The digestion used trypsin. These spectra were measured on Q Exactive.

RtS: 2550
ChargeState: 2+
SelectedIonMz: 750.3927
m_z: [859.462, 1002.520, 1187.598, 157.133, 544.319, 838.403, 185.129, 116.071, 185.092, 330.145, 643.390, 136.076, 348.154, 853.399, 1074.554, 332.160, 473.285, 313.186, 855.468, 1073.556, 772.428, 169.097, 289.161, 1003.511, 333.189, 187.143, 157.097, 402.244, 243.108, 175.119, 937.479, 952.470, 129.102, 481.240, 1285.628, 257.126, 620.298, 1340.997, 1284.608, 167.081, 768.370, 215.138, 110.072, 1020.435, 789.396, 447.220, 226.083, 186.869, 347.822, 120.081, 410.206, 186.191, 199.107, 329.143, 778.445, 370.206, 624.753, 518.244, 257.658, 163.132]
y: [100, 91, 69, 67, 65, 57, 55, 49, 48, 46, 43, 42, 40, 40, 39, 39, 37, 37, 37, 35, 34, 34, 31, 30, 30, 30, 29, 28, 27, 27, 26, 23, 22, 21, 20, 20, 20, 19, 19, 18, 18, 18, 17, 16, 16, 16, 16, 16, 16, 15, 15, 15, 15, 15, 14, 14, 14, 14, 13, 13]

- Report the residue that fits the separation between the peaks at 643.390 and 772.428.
  The difference is 129.038, which corresponds to glutamate (E), residue mass 129.043.

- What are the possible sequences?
  1. ALQNAE[Methyl]SEVAALNR	90%

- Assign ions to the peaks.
  175.119 → y(1)
289.161 → y(2)
402.244 → y(3)
473.285 → y(4)
544.319 → y(5)
643.390 → y(6)
772.428 → y(7)
859.462 → y(8)
1002.520 → y(9)
1073.556 → y(10)
1187.598 → y(11)
185.129 → b(2)
313.186 → b(3)
410.206 → b(4)-NH3
481.240 → b(5)-NH3
157.133 → a(2)
243.108 → QN internal
329.143 → NAE[Methyl] internal
370.206 → AALN internal
1074.554 → y(10) M+1

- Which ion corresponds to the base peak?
  Ion y(8) is the peak at m/z 859.462: the last 8 residues (SEVAALNR), charge 1+.

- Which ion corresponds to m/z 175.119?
  m/z 175.119 is identified as y(1), representing the last residue (R), charge 1+.

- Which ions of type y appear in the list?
  y1, y2, y3, y4, y5, y6, y7, y8, y9, y10 and y11.

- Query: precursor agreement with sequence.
  Compared with the calculated m/z (750.3943), the error amounts to -2.1 ppm.